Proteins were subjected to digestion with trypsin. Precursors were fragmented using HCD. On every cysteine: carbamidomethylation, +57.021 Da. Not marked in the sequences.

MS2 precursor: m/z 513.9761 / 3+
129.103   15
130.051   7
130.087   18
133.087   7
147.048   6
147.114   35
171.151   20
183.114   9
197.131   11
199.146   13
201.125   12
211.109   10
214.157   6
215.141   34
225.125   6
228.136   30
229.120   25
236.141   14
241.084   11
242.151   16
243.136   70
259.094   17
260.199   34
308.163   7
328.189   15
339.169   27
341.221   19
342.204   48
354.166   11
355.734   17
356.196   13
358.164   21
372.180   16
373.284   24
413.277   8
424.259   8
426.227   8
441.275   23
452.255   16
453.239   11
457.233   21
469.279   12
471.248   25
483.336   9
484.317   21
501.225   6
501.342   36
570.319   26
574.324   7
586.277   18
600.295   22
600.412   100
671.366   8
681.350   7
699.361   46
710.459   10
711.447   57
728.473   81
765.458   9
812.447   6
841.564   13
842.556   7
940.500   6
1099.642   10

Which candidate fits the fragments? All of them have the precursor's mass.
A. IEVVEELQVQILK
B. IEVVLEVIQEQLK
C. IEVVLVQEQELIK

A, i.e. IEVVEELQVQILK. Tally of matched b and y ions: 15 for A, 6 for B and 7 for C.

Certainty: very high, 99%
Fragment matches:
m/z 129.10: y1-H2O
m/z 130.09: y1-NH3
m/z 147.11: y1
m/z 171.15: internal-VV-CO
m/z 199.15: internal-VV
m/z 201.13: internal-EV-CO
m/z 211.11: internal-EV-H2O
m/z 214.16: internal-LQ-CO
m/z 215.14: a2
m/z 225.13: b2-H2O
m/z 228.14: internal-QV
m/z 229.12: internal-EV
m/z 241.08: internal-EE-H2O
m/z 242.15: internal-LQ
m/z 243.14: b2
m/z 259.09: internal-EE
m/z 260.20: y2
m/z 328.19: internal-EVV
m/z 341.22: internal-LQV
m/z 342.20: b3
m/z 354.17: internal-EEL-H2O
m/z 356.20: internal-QVQ
m/z 358.16: internal-VEE
m/z 372.18: internal-EEL
m/z 373.28: y3
m/z 413.28: a4
m/z 441.28: b4
m/z 457.23: internal-EVVE
m/z 469.28: internal-LQVQ
m/z 471.25: internal-VEEL
m/z 484.32: y4-NH3
m/z 501.34: y4
m/z 570.32: b5
m/z 600.41: y5
m/z 671.37: a6
m/z 681.35: b6-H2O
m/z 699.36: b6
m/z 711.45: y6-NH3
m/z 728.47: y6
m/z 812.45: b7
m/z 841.56: y7
m/z 940.50: b8
m/z 1099.64: y9